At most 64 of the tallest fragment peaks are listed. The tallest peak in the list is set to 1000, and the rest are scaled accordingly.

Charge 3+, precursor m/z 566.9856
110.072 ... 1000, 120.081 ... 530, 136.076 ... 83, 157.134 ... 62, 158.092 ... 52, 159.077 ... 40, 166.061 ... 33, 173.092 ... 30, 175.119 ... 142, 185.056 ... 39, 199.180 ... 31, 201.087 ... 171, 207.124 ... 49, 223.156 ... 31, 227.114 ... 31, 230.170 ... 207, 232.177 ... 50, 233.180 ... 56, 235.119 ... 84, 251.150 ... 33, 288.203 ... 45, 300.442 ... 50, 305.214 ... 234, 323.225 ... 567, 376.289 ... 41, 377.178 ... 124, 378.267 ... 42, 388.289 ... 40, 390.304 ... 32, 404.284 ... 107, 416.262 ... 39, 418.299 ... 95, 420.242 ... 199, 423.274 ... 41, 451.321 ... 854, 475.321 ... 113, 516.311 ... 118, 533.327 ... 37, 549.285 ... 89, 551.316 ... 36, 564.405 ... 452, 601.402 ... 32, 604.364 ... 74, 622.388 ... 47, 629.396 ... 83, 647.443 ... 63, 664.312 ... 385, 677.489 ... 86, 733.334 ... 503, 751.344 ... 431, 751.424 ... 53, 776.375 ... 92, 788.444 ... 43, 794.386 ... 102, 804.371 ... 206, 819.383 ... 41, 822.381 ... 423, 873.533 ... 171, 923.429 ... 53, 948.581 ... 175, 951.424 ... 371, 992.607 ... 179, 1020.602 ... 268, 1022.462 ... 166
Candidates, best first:
- [TMTpro]-DEDSAEALLK[TMTpro] [0.99]
Elemental formula: C61[13C]14H125N13[15N]4O26
Theoretical neutral mass: 1697.9333 Da
Error: +1.0 ppm
Bonds covered: 9 of 9
Organism: Homo sapiens
Precursor neutral mass: 1697.935 Da
Residues whose order the peaks leave open: none
Peak assignments: y1+ = 451.321, y2+ = 564.405, y3+ = 677.489, b1+ = 420.242, b2+ = 549.285, b3+ = 664.312, b4+ = 751.344, b5+ = 822.381, b6+ = 951.424, b7+ = 1022.462, b4-H2O+ = 733.334, b5-H2O+ = 804.371, a5+ = 794.386, a6+ = 923.429, int(SA) = 159.077, int(AE-CO) = 173.092, int(AE) = 201.087, whole tag = 305.214

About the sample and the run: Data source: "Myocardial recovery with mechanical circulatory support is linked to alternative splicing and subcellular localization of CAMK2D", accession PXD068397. Organism of origin: Homo sapiens. Heart tissue reduced/alkylated (TCEP, chloroacetamide), SP3 Lys-C/trypsin digestion, TiO2 then Fe-NTA phosphopeptide enrichment, TMTpro labelling, high-pH reversed-phase fractionation into 12 fractions, nanoLC C18 on Q Exactive HF-X, DDA top15 HCD. Enzymatic digestion was performed using trypsin. Mass spectrometer used: Q Exactive HF-X. Fragment m/z values are singly charged equivalents where a charge could be assigned, and as recorded otherwise.